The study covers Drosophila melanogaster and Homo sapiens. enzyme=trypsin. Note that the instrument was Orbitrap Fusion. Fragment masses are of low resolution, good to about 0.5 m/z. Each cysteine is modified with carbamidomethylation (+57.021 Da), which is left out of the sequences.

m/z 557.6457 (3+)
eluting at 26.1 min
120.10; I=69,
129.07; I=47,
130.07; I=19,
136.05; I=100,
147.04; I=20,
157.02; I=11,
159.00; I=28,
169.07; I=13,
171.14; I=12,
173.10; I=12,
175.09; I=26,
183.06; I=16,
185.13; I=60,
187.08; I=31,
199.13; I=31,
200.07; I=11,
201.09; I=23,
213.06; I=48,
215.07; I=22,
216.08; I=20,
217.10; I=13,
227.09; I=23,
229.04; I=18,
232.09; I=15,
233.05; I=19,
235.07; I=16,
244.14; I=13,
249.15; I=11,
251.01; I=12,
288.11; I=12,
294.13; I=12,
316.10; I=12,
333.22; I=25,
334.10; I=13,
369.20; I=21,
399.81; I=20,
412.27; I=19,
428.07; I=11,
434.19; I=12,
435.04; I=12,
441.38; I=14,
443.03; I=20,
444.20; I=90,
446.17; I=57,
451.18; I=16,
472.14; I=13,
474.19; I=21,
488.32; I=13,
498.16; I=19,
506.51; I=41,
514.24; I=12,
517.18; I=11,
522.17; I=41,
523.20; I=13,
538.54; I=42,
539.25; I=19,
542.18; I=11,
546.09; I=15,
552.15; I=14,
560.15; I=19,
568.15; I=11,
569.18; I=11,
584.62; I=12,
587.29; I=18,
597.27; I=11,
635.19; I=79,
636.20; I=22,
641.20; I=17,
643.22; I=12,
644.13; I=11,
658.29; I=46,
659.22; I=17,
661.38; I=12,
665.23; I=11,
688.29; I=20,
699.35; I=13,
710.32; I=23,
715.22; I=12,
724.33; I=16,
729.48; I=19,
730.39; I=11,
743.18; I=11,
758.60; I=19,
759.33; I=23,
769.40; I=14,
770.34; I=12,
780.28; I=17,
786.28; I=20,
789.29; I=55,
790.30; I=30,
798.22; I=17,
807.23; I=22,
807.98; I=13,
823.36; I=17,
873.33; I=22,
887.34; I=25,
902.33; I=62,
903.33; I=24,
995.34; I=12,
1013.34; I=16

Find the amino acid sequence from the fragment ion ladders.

Taking the precursor at m/z 557.6457 with its charge of 3+, we get a neutral mass of 1669.915 Da.

y ladder, read from the C-terminal end, beginning with water plus a proton (19.018):
y1 175.09: +156.07 = R
y2 232.09: +57.00 = G
y3 333.22: +101.13 = T
y4 446.17: +112.95 = L/I
y6 658.29: +212.12 = a gap consistent with D + P, or L/I + V
y7 786.28: +127.99 = K/Q
y8 873.33: +87.05 = S
Spacing between the final y ion and MH+: 797.59 = an unassigned stretch

b series | from N-terminus | start H+ (1.007):
b 451.18: +450.17 = an unassigned stretch
b 522.17: +70.99 = A
b 635.19: +113.02 = L/I
b 798.22: +163.03 = Y
b 1013.34: +215.12 = a gap consistent with K/Q + S, or N + T

So far the sequence reads (450.17 Da)ALYS(K/Q)(212.12 Da)LTGR, with masses in place of the unread parts. L is written for L/I.

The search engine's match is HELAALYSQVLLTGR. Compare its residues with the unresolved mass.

450.17 = HELA (calculated 450.223)
212.12 = VL (calculated 212.152)
Total: 1669.915 Da calculated, 1669.915 Da from the precursor.

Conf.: very high
Labelled peaks: immonium Y = 136.05, y1 = 175.09, y2 = 232.09, y3 = 333.22, b7++ = 399.81, y4 = 446.17, b4 = 451.18, b5 = 522.17, b5 iso1 = 523.20, b6 = 635.19, b6 iso1 = 636.20, y6 = 658.29, y6 iso1 = 659.22, y7 = 786.28, b7 = 798.22, y8 = 873.33, b9 = 1013.34